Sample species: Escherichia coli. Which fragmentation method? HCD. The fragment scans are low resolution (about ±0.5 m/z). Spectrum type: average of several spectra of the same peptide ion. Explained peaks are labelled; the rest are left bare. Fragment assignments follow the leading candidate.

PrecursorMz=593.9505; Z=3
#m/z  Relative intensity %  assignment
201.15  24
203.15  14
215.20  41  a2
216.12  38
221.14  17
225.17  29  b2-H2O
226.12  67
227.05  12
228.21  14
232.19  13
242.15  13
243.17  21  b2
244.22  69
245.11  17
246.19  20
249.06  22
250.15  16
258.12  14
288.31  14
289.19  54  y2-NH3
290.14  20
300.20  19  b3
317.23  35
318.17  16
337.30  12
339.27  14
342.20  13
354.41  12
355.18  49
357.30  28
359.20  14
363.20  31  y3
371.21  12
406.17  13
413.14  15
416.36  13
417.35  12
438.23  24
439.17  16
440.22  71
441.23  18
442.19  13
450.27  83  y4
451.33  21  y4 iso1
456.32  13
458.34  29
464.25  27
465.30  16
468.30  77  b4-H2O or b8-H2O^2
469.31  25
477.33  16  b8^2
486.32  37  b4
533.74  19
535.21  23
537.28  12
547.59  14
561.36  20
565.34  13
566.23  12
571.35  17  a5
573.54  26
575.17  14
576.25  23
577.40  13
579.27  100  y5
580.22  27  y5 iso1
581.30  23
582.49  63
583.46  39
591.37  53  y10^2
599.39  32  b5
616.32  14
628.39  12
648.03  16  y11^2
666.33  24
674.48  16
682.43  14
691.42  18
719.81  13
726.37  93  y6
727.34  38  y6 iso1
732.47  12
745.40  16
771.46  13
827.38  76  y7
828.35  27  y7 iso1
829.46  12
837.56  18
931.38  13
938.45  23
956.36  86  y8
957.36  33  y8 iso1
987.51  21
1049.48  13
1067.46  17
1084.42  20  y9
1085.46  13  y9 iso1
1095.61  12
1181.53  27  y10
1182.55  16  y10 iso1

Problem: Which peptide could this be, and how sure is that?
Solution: ELGWLPQETFESGMR
Probability correct: 99%

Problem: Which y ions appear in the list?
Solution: y3, y4, y5, y6, y7, y8, y9, y10 and y11.

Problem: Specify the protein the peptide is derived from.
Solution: dTDP-glucose 4,6-dehydratase 2 (rffG, P27830), residues 311 to 325.